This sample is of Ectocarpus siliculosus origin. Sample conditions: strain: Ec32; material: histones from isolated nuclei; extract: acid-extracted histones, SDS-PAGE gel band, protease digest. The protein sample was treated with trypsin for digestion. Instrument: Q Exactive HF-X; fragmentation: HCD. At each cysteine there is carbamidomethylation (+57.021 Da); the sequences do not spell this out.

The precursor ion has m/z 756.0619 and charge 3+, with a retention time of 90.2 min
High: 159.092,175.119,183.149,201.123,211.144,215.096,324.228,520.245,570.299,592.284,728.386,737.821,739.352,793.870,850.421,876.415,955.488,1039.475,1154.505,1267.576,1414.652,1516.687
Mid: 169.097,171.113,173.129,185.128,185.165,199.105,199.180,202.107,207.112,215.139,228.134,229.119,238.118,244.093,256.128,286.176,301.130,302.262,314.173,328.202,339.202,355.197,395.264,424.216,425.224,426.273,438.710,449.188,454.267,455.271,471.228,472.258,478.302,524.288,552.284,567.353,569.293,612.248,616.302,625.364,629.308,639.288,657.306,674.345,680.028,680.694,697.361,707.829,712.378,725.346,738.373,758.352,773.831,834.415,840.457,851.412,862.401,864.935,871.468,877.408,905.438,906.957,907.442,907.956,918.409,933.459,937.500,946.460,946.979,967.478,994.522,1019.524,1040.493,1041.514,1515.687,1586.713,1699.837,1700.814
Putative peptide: DIKPILATFLDYHFSCGLR [99%]
Modifications: only the fixed ones; Bonds covered: 14 of 18; From protein: YbjN domain-containing protein (Esi_0133_0037, D7FJD8); Location: 115-133; Organism: Ectocarpus siliculosus
Annotated peaks: 175.119: y1+, 201.123: a2+, 229.119: b2+, 286.176: internal-LAT, 324.228: internal-PIL, 328.202: y3-NH3+, 339.202: b3-H2O+, 395.264: internal-PILA, 426.273: a4+, 438.710: y7++, 454.267: b4+, 520.245: y8++, 567.353: b5+, 592.284: y5+, 707.829: y11++, 739.352: y6+, 758.352: y12++, 793.870: y13++, 850.421: y14++, 876.415: y7+, 906.957: y15++, 946.979: y16-NH3++, 955.488: y16++, 1019.524: y17++, 1039.475: y8+, 1154.505: y9+, 1267.576: y10+, 1414.652: y11+, 1515.687: y12+, 1516.687: y12+ M+1, 1586.713: y13+, 1699.837: y14+